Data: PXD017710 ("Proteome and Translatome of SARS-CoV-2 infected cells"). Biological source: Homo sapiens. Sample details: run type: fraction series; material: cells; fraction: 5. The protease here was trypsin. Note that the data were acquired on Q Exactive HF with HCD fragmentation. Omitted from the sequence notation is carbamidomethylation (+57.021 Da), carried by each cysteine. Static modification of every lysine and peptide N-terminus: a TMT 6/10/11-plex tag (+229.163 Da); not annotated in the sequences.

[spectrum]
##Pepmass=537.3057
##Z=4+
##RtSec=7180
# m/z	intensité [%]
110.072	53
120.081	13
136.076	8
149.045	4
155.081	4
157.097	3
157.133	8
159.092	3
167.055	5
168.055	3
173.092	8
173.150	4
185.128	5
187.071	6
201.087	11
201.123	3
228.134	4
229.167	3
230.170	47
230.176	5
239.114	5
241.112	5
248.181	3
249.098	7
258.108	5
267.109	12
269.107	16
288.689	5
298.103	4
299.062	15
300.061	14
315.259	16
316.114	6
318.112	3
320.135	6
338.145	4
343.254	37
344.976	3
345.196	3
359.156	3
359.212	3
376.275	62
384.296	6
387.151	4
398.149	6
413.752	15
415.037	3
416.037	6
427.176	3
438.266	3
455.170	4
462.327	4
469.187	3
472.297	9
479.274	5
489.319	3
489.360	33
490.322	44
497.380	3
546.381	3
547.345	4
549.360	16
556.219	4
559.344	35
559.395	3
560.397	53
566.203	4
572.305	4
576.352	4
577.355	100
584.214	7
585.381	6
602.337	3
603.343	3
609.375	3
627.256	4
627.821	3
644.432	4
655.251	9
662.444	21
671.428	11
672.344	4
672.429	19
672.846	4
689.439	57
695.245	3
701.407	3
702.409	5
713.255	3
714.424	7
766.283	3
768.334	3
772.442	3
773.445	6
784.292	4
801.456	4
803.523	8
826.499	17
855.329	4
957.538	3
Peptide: IFSIIAEGEMHEAIK, 99%
Modifications: only the fixed ones | Elemental formula: C92[13C]8H162N20[15N]2O27S | Precursor error: +1.3 ppm | Intensity explained: 76% | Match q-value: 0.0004 | Protein: Importin-5 (IPO5, O00410) | Neutral mass: 2145.194 Da | Residues the ladder does not order: A6-E7, G8-E9
Peak annotations: H immonium at 110.072 | F immonium at 120.081 | int IA-28 at 157.133 | int AE-28 at 173.092 | int IA at 185.128 | int EG at 187.071 | int AE at 201.087 | int SI at 201.123 | tag ion at 230.170 | int HE-28 at 239.114 | int MH-28 at 241.112 | int HE-18 at 249.098 | int AEG at 258.108 | int HE at 267.109 | int MH at 269.107 | int EGE-18 at 298.103 | a1 at 315.259 | int EGE at 316.114 | int GEM at 318.112 | int HEA-18 at 320.135 | int HEA at 338.145 | b1 at 343.254 | y1 at 376.275 | int AEGE at 387.151 | int EMH at 398.149 | y5^2+ at 413.752 | int GEMH at 455.170 | a2 at 462.327 | int MHEA at 469.187 | y6^2+ at 479.274 | y2 at 489.360 | b2 at 490.322 | a3 at 549.360 | b3-18 at 559.344 | y3 at 560.397 | y8^2+ at 572.305 | b3 at 577.355 | y9-18^2+ at 627.821 | y4-18 at 671.428 | y10^2+ at 672.344 | b4-18 at 672.429 | y10^2+ isotope at 672.846 | y4 at 689.439 | b5 at 803.523 | y5 at 826.499 | y6 at 957.538